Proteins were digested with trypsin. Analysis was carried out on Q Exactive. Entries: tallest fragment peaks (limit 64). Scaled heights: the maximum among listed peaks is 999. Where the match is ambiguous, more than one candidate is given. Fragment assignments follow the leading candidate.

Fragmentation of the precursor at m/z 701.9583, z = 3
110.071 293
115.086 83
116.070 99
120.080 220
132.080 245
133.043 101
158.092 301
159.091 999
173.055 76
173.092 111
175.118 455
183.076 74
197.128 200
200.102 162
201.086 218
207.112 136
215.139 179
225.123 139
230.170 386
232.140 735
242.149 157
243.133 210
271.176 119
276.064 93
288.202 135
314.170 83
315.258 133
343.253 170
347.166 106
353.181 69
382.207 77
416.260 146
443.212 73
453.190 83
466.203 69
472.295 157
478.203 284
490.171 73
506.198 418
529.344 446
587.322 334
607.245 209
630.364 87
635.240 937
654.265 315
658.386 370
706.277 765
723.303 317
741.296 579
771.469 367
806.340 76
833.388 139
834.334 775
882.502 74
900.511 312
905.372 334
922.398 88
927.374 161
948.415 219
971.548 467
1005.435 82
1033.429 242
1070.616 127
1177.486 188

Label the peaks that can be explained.
y1 +R (175.118); y2 +G (232.140); y3 +D (347.166); y5 +FC(cam) (654.265); y6 +S (741.296); y7 +W (927.374); b1 +(tmt)-I (343.253); b2 +E (472.295); b3 +D (587.322); b5 +DM (833.388); b6 +D (948.415); b7 +G (1005.435); b9 +GD (1177.486); y1-17 (158.092); y4-17 (490.171); a1 (315.258); imm. F (120.080); imm. C(cam) (133.043); imm. W (159.091); intact tag (230.170)

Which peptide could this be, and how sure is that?
(tmt)-IEDDMDGGDWSFC(cam)DGR
Match confidence: 99%

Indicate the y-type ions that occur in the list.
y1, y2, y3, y5, y6 and y7.